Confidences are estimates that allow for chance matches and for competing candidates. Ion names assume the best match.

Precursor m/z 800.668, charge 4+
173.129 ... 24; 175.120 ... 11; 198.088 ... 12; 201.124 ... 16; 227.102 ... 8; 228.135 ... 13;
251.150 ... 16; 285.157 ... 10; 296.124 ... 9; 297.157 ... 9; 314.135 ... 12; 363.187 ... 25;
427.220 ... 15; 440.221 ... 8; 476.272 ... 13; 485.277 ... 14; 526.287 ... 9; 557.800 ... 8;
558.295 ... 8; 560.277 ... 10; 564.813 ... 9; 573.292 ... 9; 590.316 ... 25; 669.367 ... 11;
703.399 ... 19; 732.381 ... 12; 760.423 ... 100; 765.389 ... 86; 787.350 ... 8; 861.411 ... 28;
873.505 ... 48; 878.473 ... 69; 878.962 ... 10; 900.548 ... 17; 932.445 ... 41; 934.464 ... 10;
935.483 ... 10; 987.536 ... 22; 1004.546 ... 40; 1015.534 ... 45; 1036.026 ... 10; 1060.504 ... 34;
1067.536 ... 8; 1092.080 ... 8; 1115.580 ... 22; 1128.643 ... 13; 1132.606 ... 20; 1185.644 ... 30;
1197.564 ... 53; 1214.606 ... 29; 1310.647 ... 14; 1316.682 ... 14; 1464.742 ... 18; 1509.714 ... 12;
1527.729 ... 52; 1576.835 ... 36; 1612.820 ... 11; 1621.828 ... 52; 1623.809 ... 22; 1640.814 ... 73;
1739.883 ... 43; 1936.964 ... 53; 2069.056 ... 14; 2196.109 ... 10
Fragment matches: y(3) +SEK = 363.187, y(4) +L = 476.272, y(5) +N = 590.316, y(6) +L = 703.399, y(7) +G = 760.423, y(8) +L = 873.505, y(9) +M = 1004.546, y(10) +Q = 1132.606, b(2) +SL = 201.124, b(5) +DKN = 558.295, b(11) = 1214.606, b(14) +PSE = 1527.729, b(15) +I = 1640.814, b(16) +V = 1739.883, b(20) = 2196.109, y(5)-NH3 = 573.292, y(10)-NH3 = 1115.580, y(10)-H2O(2+) = 557.800, b(4)-NH3 = 427.220, b(14)-H2O = 1509.714, b(18)-H2O = 1936.964, a(2) = 173.129, a(15) = 1612.820, int EP = 227.102, int VQ = 228.135, int GLN = 285.157, int EPS-H2O = 296.124, int EPS = 314.135, int PSEIV = 526.287
Best candidate: SLDKNNDGKIEPSEIVQSLQMLGLNLSEK
Confidence: 0.99
Molecular formula: C136H231N37O49S; Bond coverage: 14 of 28; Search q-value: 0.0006; Measured neutral mass: 3198.643 Da

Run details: The sample derives from Cricetulus griseus. Sample conditions: strain: CHO cells; material: cells; extract: membrane fraction. Proteins were subjected to digestion with trypsin. The spectra were recorded on Q Exactive HF. Fragment m/z values are singly charged equivalents where a charge could be assigned, and as recorded otherwise.